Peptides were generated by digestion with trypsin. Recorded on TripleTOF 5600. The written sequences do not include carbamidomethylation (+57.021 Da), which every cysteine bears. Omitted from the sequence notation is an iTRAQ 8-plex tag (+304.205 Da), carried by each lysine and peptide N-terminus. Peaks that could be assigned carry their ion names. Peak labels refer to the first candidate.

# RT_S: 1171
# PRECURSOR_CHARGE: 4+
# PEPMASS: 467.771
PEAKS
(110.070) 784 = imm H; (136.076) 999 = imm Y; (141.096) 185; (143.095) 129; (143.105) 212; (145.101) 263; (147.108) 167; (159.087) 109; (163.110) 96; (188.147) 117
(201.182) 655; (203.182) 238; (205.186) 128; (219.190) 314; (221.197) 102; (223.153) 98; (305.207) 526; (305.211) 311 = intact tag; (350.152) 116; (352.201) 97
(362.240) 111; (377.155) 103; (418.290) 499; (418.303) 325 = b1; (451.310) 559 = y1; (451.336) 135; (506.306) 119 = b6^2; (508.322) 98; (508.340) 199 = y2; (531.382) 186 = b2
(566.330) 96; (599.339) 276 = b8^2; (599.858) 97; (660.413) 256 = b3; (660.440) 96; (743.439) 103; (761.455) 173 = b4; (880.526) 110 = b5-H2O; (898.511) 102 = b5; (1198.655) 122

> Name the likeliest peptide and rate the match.
LIETHIADYGK, probability 99%

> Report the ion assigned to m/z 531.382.
m/z 531.382 is due to b2, that is, the first 2 residues (LI), charge 1+.

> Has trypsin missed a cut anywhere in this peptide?
No.